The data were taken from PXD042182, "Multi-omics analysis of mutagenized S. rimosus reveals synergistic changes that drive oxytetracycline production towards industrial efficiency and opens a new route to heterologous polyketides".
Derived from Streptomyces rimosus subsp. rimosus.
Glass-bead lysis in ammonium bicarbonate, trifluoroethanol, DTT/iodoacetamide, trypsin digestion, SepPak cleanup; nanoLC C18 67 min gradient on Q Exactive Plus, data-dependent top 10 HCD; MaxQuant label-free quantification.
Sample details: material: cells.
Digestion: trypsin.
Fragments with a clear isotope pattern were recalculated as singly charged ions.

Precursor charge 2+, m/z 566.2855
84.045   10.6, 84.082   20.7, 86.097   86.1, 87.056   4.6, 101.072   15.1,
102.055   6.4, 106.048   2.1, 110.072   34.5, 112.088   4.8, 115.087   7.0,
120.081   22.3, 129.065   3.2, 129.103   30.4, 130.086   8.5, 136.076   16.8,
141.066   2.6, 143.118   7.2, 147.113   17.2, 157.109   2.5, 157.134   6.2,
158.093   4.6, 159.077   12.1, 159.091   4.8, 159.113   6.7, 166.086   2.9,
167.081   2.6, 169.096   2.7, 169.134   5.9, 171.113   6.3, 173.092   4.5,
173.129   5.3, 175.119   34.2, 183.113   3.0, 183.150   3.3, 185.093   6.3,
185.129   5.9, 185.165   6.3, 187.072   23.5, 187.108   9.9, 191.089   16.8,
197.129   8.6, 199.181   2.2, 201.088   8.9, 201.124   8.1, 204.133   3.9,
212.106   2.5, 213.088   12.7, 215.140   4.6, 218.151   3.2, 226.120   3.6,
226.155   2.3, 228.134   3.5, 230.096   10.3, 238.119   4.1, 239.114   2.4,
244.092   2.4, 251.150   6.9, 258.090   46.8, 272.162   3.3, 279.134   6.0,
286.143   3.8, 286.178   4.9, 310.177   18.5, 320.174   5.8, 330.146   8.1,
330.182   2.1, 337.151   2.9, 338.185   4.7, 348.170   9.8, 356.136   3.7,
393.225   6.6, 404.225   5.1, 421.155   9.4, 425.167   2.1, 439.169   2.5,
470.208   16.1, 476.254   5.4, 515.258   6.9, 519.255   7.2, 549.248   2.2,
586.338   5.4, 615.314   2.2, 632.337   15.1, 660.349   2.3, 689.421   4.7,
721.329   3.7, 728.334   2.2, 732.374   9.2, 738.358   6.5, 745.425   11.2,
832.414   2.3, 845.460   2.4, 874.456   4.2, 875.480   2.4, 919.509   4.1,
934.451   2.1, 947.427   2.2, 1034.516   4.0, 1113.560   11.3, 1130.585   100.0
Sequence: DAAELLDTQR (almost certain, 99%)
Error: -0.3 ppm
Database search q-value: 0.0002
From protein: Transcriptional regulator PadR-like family protein (SRIMR7_14240, A0ABY3Z188)
Residues whose order the peaks leave open: D1-A2, T8-Q9
Fragment annotation: y1 = 175.119 | y3 = 404.225 | y4 = 519.255 | y5 = 632.337 | y6 = 745.425 | y7 = 874.456 | b2 = 187.072 | b7 = 728.334 | y1-H2O = 157.109 | y1-NH3 = 158.093 | y5-NH3 = 615.314 | a2 = 159.077 | imm. E-H2O = 84.045 | imm. L/I = 86.097 | imm. Q = 101.072 | imm. E = 102.055 | imm. R-NH3 = 112.088